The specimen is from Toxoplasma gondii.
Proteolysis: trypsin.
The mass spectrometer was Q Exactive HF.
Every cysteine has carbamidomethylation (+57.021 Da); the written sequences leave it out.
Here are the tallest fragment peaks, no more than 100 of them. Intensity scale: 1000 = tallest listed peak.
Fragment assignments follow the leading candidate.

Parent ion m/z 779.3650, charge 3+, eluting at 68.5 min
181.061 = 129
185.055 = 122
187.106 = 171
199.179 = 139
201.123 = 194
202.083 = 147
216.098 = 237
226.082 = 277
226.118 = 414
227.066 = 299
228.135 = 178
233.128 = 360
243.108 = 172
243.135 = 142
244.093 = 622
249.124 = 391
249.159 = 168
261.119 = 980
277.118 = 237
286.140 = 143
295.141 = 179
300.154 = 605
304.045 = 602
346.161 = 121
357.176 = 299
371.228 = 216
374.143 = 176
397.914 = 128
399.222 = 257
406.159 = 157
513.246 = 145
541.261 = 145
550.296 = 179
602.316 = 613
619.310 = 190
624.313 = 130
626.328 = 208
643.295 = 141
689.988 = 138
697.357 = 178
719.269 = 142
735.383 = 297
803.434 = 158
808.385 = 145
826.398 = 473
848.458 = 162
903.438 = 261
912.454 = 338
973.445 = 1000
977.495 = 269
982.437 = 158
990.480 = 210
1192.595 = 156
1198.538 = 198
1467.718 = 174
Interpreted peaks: {"y2-H2O": 243.11, "y2-NH3": 244.09, "a2": 249.12, "y2": 261.12, "b2": 277.12, "internal-IDA": 300.15, "y3-NH3": 357.18, "b4": 513.25, "internal-PQSID": 541.26, "b5": 626.33, "b11++": 643.30, "b6": 697.36, "b7-H2O": 808.39, "b7": 826.40, "b8": 973.45, "b10": 1198.54}
Candidate peptides:
- FEVHIAEM(ox)PQSIDASQYINQ [fairly confident]
Monoisotopic mass: 2335.0791 Da | Share of listed intensity explained: 41% | Bond coverage: 9 of 19 | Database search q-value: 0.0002 | Protein: RNA helicase (DDX39, A0A125YNR2) | Position in protein: 415-434 | Protein's organism: Toxoplasma gondii | Measured neutral mass: 2335.073 Da